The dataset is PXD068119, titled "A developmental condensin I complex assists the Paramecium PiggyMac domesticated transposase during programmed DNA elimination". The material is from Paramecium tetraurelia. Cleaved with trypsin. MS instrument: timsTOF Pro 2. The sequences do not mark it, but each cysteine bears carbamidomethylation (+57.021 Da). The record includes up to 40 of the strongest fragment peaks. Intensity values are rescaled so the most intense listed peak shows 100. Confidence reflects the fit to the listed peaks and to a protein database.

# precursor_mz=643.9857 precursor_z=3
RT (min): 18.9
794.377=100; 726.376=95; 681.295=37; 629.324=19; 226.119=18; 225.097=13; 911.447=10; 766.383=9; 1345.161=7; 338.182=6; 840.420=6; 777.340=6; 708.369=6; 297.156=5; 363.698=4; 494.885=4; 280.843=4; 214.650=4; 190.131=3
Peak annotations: 629.324 (y5), 726.376 (y6 +P), 840.420 (y7 +N), 911.447 (y8 +A), 681.295 (b6), 794.377 (b7 +I), 708.369 (y6-H2O), 225.097 (b2-H2O), 766.383 (a7), 226.119 (internal-PQ), 297.156 (internal-PQA)
Proposed sequence: NQTHEAIPQANPPEQQK
Assignment confidence: fairly confident
Calculated monoisotopic mass: 1928.9341 Da
Explained intensity: 89%
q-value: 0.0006
Precursor neutral mass: 1928.935 Da